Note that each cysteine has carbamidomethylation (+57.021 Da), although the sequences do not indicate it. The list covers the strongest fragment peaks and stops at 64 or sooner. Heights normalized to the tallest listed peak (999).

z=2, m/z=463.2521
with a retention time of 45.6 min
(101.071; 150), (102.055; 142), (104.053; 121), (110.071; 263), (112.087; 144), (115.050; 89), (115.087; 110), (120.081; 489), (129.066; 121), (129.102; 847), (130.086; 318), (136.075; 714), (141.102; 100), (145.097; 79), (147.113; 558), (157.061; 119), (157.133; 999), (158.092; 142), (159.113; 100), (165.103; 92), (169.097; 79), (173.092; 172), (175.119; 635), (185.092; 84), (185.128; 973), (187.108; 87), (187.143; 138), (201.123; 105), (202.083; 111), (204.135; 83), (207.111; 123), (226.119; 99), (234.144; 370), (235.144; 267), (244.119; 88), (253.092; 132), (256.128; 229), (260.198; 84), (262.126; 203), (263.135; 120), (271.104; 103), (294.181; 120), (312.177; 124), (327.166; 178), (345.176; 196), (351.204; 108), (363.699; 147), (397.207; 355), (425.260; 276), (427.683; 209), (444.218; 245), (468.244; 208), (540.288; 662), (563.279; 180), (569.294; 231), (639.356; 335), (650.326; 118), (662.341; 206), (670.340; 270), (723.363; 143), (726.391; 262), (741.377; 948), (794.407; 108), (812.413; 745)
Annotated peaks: 129.102 -> y(1)-H2O+, 130.086 -> y(1)-NH3+, 136.075 -> imm Y, 145.097 -> internal AT-CO, 147.113 -> y(1)+, 157.133 -> a(2)+, 173.092 -> internal AT, 185.128 -> b(2)+, 234.144 -> y(2)+, 345.176 -> internal AATT, 397.207 -> y(3)+, 468.244 -> y(4)+, 569.294 -> y(5)+, 670.340 -> y(6)+, 723.363 -> y(7)-H2O+, 741.377 -> y(7)+, 794.407 -> y(8)-H2O+, 812.413 -> y(8)+
Possible sequences:
1. IAATTAYSK [secure, 99%]
PTMs: none
Monoisotopic mass: 924.4916 Da
Mass error: -2.2 ppm
Backbone bonds with an ion: 8 of 8
Taxon: Homo sapiens

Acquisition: The origin of the sample is Homo sapiens. Conditions of this sample: material: cell line; strain: PEO4. The enzyme used for digestion was trypsin. The technique used to fragment the peptides was HCD.